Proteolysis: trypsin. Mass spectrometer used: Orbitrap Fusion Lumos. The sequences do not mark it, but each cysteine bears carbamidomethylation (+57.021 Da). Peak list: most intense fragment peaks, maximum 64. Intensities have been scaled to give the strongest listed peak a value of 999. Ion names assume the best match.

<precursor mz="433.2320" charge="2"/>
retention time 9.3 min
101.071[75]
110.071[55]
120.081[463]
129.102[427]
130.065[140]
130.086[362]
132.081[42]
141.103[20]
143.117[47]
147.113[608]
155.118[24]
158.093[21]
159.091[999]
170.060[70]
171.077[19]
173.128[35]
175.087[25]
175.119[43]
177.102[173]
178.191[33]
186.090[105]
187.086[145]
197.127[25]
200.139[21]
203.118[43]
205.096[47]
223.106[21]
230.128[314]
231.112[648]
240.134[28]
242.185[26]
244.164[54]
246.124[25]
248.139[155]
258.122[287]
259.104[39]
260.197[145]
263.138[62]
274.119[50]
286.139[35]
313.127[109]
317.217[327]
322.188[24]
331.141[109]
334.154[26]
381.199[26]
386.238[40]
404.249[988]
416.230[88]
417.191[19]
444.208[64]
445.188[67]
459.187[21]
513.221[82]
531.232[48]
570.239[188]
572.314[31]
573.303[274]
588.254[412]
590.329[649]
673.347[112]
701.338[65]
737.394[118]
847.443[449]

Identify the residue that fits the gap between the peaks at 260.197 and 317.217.
It works out to 57.020, which fits glycine (G) (residue mass 57.021).

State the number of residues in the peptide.
7 residues in total.

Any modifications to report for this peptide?
Modifications to report: none.

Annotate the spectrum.
- 147.113: y1
- 260.197: y2
- 317.217: y3
- 404.249: y4
- 590.329: y5
- 737.394: y6
- 129.102: y1-H2O
- 130.086: y1-NH3
- 242.185: y2-H2O
- 386.238: y4-H2O
- 572.314: y5-H2O
- 573.303: y5-NH3
- 258.122: b2-H2O
- 259.104: b2-NH3
- 445.188: b3-NH3
- 531.232: b4-H2O
- 588.254: b5-H2O
- 701.338: b6-H2O
- 101.071: a1
- 248.139: a2
- 246.124: int(WS-CO)
- 274.119: int(WS)
- 313.127: int(WSG-H2O)
- 331.141: int(WSG)
- 334.154: int(FW)
- 120.081: immonium F
- 159.091: immonium W

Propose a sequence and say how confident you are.
QFWSGLK, probability 0.99

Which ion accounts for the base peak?
The m/z 159.091 peak is immonium W, meaning the immonium ion of tryptophan.

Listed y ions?
y1, y2, y3, y4, y5 and y6.